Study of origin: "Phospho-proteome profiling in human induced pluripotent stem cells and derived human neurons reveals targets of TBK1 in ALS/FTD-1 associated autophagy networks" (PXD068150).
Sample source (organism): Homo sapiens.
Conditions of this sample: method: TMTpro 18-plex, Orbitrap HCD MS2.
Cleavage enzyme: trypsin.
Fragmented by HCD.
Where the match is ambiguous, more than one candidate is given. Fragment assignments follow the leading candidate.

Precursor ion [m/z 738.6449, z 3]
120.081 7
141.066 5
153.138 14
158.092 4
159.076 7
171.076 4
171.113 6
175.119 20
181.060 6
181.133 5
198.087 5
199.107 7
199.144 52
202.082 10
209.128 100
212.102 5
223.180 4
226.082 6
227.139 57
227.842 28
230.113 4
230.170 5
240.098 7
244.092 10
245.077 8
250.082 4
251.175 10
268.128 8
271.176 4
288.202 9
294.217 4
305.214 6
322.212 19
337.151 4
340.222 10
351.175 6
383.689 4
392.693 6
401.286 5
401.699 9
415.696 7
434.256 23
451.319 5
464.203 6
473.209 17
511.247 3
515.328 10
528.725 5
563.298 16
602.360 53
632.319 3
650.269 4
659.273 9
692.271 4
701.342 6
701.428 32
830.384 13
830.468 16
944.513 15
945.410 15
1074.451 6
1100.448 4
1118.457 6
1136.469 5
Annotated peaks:
| m/z | ion |
|---|---|
| 175.119 | y1+ +R |
| 288.202 | y2+ +L |
| 401.286 | y3+ +I |
| 515.328 | y4+ +N |
| 602.360 | y5+ +S |
| 701.428 | y6+ +V |
| 830.468 | y7+ +E |
| 944.513 | y8+ +N |
| 434.256 | b1+ +[+304.2071]-E |
| 563.298 | b2+ +E |
| 158.092 | y1-NH3+ |
| 271.176 | y2-NH3+ |
| 632.319 | b3-H3PO4+ |
| 305.214 | tag ion |
Leading candidate: [+304.2071]-EES[+79.9663]S[+79.9663]EDENEVSNILR, high
PTMs: a TMTpro tag on the N-terminus, phosphorylation on S3 and phosphorylation on S4
Calculated monoisotopic mass: 2212.9099 Da
Bond coverage: 10 of 14
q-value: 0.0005
Protein match: OTU domain-containing protein 4 (OTUD4, Q01804)
Position in protein: 1021-1035
Taxon: Homo sapiens
Precursor neutral mass: 2212.913 Da